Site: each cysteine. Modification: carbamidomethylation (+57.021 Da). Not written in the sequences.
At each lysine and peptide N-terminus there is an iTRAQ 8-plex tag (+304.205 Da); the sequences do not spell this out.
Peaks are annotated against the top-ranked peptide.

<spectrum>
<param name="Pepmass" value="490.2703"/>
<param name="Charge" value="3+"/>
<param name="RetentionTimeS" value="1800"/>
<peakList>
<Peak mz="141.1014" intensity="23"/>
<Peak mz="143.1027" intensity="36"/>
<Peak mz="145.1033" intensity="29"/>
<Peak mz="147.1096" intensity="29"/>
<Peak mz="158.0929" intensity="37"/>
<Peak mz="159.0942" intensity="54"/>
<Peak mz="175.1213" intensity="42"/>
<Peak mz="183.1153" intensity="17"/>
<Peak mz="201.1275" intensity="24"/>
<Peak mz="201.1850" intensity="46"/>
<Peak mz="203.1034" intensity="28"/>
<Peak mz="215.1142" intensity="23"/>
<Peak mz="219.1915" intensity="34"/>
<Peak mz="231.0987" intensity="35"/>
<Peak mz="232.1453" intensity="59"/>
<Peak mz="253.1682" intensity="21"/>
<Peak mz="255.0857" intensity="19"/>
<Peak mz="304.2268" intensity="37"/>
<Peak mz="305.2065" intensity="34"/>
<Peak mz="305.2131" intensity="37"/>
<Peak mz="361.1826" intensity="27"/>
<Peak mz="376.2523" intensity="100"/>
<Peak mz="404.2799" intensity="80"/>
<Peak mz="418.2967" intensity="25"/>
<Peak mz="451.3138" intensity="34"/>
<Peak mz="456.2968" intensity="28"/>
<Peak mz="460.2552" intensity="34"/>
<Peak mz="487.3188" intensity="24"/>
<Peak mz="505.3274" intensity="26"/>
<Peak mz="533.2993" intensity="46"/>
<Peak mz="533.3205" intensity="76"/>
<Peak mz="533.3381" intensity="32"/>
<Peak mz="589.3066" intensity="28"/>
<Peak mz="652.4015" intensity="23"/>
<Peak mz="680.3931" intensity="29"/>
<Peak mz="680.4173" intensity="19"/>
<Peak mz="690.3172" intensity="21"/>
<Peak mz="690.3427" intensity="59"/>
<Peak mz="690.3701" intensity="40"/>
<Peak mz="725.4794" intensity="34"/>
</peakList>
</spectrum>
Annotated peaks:
175.1213 y1 +R
361.1826 y3 +EG
460.2552 y4 +V
690.3427 y6 +TE
404.2799 b1 +V
533.3205 b2 +E
680.3931 b3 +F
158.0929 y1-NH3
215.1142 y2-NH3
505.3274 a2
652.4015 a3
305.2131 tag ion
Best hit: VEFVTEVEGR
Estimated probability: 0.99
Alternative assignments: none
Calculated mass: 1467.7876 Da; Precursor mass error: +1.0 ppm; Explained intensity: 34%; Cleavages seen: 7 of 9; Source protein: Ferredoxin thioredoxin reductase alpha chain domain-containing protein (Ahy_A05g023592, A0A445D470); Taxon: Arachis hypogaea; Stretches of unproven order: T5-E6, E8-G9

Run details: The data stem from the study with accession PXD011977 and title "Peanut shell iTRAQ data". The analysed material came from Arachis hypogaea. Recorded for this sample: run type: fraction series; material: shell; extract: high-pH reversed-phase peptide fraction; itraq channels: mixed treatment conditions. Cleavage enzyme: trypsin. The data come from TripleTOF 5600.